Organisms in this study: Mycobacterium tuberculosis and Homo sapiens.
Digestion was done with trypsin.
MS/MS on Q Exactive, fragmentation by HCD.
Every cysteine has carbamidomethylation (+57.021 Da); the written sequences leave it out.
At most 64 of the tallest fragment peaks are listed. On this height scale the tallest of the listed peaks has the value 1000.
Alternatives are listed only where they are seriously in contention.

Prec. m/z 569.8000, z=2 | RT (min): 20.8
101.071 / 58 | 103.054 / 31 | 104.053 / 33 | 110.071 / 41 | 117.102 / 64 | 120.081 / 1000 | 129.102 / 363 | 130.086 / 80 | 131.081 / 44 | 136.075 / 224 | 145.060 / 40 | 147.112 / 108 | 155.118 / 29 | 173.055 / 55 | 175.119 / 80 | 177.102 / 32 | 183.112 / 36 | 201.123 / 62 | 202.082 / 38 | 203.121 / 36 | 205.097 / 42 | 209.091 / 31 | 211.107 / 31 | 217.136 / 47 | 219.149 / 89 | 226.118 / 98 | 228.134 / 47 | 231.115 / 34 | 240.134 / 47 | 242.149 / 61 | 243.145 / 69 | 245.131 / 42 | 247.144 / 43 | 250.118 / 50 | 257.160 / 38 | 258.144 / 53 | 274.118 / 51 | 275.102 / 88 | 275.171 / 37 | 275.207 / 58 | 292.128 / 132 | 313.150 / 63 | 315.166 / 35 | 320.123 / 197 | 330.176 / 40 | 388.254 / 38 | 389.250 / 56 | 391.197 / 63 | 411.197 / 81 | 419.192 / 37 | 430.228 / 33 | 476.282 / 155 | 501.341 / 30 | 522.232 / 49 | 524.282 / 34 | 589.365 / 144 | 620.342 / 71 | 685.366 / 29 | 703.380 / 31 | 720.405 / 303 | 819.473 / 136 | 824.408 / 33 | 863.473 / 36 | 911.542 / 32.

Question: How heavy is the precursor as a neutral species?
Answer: 1137.585 Da = 2 × (m/z − 1.00728).

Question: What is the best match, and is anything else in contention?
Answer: N(deam)GFVMLSNKK (secure)

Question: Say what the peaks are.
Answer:
| m/z | ion |
|---|---|
| 120.081 | imm. F |
| 129.102 | y1-18 |
| 720.405 | y6 |
| 320.123 | b3 |
| 476.282 | y4 |
| 589.365 | y5 |
| 819.473 | y7 |
| 292.128 | a3 |
| 147.112 | y1 |
| 219.149 | internal-FV-28 |
| 130.086 | y1-17 |
| 243.145 | internal-NK |
| 391.197 | a4 |
| 201.123 | internal-LS |
| 275.207 | y2 |
| 389.250 | y3 |
| 173.055 | b2 |
| 217.136 | internal-ML-28 |
| 247.144 | internal-FV |
| 205.097 | internal-GF |
| 245.131 | internal-ML |
| 145.060 | a2 |
| 330.176 | internal-SNK |
| 202.082 | internal-SN |
| 419.192 | b4 |
| 203.121 | internal-VM-28 |
| 183.112 | internal-LS-18 |
| 315.166 | internal-LSN |
| 231.115 | internal-VM |
| 104.053 | imm. M |
| 177.102 | internal-GF-28 |
| 703.380 | y6-17 |